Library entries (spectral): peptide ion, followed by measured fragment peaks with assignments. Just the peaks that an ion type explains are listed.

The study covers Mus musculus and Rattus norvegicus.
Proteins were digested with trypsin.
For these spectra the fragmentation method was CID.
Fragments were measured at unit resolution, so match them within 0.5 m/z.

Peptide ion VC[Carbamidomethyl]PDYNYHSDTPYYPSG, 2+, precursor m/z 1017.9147
423.21 115 y4
683.30 289 y6
684.36 64 y6 isotope
784.40 54 y7
785.38 28 y7 isotope
879.66 194 y15-18^2+ or b14-18^2+
888.66 635 y15^2+ or b14^2+
895.36 25 b7-17
1049.52 44 b8
1123.65 52 y10
1251.53 61 b10
1252.52 32 b10 isotope
1286.70 27 y11
1334.65 64 b11-18
1352.59 347 b11
1353.56 229 b11 isotope
1400.60 33 y12
1401.69 30 y12 isotope
1612.67 116 b13
1613.63 102 b13 isotope
1775.74 999 y15
1776.72 828 y15 isotope
Posterior probability: 99%

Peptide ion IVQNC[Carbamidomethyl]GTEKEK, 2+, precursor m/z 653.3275
213.06 38 b2
258.10 30 y2-18
276.06 40 y2
341.17 33 b3
386.21 34 y3-18
404.22 67 y3
483.30 29 y8^2+
533.26 47 y4
538.52 999 y9-18^2+
547.27 208 y9^2+
596.83 455 y10^2+
615.27 35 b5
673.40 34 y6-18
691.33 193 y6
692.42 33 y6 isotope
834.36 24 y7-17
851.37 154 y7
852.45 26 y7 isotope
884.40 15 b8-18
885.38 29 b8-17
902.50 23 b8
947.45 42 y8-18
948.38 86 y8-17
965.44 356 y8
966.39 55 y8 isotope
1075.48 35 y9-18
1076.46 192 y9-17
1077.51 36 y9-17 isotope
1093.50 230 y9
1094.44 39 y9 isotope
1159.55 79 b10
Posterior probability: 99%

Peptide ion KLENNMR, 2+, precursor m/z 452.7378
175.07 229 y1
225.20 78 b2-17
371.31 88 b3
420.36 366 y3
517.18 80 y4-17
534.30 383 y4
663.41 999 y5
730.44 196 b6
758.42 80 y6-18
776.47 983 y6
Posterior probability: 99%